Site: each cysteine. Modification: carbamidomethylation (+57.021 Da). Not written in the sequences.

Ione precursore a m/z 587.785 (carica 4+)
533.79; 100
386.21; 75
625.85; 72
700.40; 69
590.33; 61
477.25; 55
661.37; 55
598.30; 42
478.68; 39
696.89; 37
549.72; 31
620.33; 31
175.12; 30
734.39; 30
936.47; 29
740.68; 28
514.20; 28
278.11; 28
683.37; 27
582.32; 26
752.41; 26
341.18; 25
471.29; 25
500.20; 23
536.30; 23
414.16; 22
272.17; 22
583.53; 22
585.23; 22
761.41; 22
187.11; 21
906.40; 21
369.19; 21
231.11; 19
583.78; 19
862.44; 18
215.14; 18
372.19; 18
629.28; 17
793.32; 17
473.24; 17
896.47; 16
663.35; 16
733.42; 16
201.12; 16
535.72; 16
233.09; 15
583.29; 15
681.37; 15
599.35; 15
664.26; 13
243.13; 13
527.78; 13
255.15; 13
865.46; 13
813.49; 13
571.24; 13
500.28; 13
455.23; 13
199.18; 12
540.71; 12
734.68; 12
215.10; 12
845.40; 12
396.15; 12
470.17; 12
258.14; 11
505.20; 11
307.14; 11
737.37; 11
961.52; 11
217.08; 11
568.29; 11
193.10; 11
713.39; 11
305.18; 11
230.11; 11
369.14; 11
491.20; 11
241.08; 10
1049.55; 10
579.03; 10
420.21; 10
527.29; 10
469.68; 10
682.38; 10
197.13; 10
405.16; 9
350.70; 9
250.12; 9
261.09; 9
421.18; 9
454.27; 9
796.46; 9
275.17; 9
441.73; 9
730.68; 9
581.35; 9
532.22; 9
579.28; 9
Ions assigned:
175.12 y1 +R
272.17 y2 +P
386.21 y3 +N
598.30 y5 +PD
441.73 y7²⁺ +QR
477.25 y8²⁺ +A
533.79 y9²⁺ +I
590.33 y10²⁺ +I
625.85 y11²⁺ +A
661.37 y12²⁺ +A
696.89 y13²⁺ +A
761.41 y14²⁺ +E
740.68 y20³⁺
414.16 b7²⁺
478.68 b8²⁺ +E
514.20 b9²⁺ +A
549.72 b10²⁺ +A
585.23 b11²⁺ +A
255.15 y2-NH3
369.19 y3-NH3
737.37 y6-NH3
936.47 y8-NH3
1049.55 y9-NH3
752.41 y14-H2O²⁺
405.16 b7-H2O²⁺
469.68 b8-H2O²⁺
470.17 b8-NH3²⁺
505.20 b9-H2O²⁺
540.71 b10-H2O²⁺
583.29 parent-H2O⁴⁺
583.53 parent-NH3⁴⁺
217.08 int(SE)
583.78 parent-NH3⁴⁺ isotope
Proposed peptide: KSESEVEEAAAIIAQRPDNPR, carrying a calcium ion in place of two protons (+37.947 Da) at an undetermined site
How sure: good, 90%
Protein match: Drebrin (DBN1, Q16643) | Position in protein: 271-291 | Organism: Homo sapiens

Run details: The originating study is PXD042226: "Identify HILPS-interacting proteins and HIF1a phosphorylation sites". The sample derives from Homo sapiens. Sample conditions: material: in vitro kinase reaction (recombinant GST-HIF1a); treatment: kinase: PLK1 T210D (active). Proteolytic enzyme: trypsin. Acquired on Q Exactive with HCD.